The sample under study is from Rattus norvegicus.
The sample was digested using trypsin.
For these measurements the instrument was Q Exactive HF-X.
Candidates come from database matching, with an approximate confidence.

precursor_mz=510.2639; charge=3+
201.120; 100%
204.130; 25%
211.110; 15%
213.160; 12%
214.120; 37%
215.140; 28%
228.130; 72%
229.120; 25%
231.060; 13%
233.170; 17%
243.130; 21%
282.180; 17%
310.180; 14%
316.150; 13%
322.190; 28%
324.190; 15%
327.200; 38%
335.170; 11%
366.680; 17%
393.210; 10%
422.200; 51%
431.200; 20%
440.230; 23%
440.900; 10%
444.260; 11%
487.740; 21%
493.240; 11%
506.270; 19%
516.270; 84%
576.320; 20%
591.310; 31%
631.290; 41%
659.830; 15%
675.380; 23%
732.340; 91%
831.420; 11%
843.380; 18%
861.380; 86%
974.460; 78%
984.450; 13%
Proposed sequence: EVINVLETDGHFR
Assignment confidence: near certain
Also possible: none
Modifications: none; Elemental formula: C67H105N19O22; Theoretical neutral mass: 1527.7682 Da; Explained intensity: 58%; Cleavages seen: 7 of 12; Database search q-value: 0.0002; Source protein: Nucleobindin-1 (Nucb1, Q63083); Location: 56-68; Organism: Rattus norvegicus; Peptide ends: one end was not made by the enzyme
Fragment matches: a2 = 201.120; b2-H2O = 211.110; internal VI = 213.160; internal NV = 214.120; b2 = 229.120; y5²⁺ = 316.150; y2 = 322.190; b3-H2O = 324.190; y6²⁺ = 366.680; y7²⁺ = 431.200; y8²⁺ = 487.740; y4 = 516.270; y5 = 631.290; y6 = 732.340; y7-H2O = 843.380; y7 = 861.380; y8 = 974.460